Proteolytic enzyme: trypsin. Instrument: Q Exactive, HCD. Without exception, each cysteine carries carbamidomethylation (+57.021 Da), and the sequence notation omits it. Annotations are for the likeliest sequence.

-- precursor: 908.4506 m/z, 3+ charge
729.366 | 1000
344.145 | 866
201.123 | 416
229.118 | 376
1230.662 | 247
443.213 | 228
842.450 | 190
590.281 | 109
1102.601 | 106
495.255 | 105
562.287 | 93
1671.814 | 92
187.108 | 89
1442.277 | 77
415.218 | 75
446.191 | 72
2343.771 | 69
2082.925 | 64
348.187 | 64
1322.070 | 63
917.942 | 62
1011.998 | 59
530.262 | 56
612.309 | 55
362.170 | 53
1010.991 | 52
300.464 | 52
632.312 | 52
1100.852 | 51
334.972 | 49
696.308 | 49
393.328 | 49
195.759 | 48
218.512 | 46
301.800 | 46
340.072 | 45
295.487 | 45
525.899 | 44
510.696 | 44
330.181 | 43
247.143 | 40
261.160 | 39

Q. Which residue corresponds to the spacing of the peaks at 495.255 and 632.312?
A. Gap of 137.057 observed, consistent with residue mass 137.059 for histidine (H).

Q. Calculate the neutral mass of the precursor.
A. By the relation M = (m/z − 1.00728) × 3, M is 2722.330 Da.

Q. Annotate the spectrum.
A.
348.187  y3
495.255  y4
632.312  y5
729.366  y6
842.450  y7
1102.601  y9
1230.662  y11
917.942  y16(2+)
1010.991  y18(2+)
229.118  b2
344.145  b3
443.213  b4
590.281  b5
1671.814  y15-64
201.123  a2
415.218  a4
562.287  a5
187.108  internal SV
247.143  internal VF
261.160  internal FL
362.170  internal DVF

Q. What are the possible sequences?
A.
1. DLDVFLSVVDM(ox)NEGALFLPHFNSK [confident, 99%]

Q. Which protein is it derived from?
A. Beta-conglycinin alpha' subunit (CG-1, P11827), residues 451 to 474 (shared; other genes: 4).

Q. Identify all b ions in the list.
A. b2, b3, b4 and b5.

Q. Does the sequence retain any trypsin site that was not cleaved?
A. Missed cleavages: none.

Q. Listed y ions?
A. y3, y4, y5, y6, y7, y9, y11, y16 and y18.